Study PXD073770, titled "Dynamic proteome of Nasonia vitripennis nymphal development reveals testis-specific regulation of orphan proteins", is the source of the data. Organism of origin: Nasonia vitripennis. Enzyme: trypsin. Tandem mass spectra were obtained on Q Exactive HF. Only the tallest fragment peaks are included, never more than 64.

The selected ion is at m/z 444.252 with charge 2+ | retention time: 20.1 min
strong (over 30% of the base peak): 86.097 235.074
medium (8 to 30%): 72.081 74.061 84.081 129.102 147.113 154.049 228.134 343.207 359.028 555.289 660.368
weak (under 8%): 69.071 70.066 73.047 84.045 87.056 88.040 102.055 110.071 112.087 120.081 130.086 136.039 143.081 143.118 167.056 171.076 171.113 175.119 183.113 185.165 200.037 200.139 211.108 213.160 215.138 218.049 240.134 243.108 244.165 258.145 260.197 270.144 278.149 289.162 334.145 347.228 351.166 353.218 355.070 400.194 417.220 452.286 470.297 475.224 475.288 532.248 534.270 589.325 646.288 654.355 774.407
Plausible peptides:
#1 INANGASLK	0.99
PTMs: none
Share of listed intensity explained: 41%
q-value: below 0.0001
Protein: Fascin-like domain-containing protein (100120455, A0A7M7G902)
Precursor neutral mass: 886.489 Da
Order taken from the database: G5-A6
Fragment annotation:
84.081 → immonium K-17
86.097 → immonium L/I
87.056 → immonium N
129.102 → y1-18
130.086 → y1-17
147.113 → y1
200.139 → a2
211.108 → b2-17
228.134 → b2
243.108 → int ANG
260.197 → y2
347.228 → y3
475.288 → y5
589.325 → y6
660.368 → y7
774.407 → y8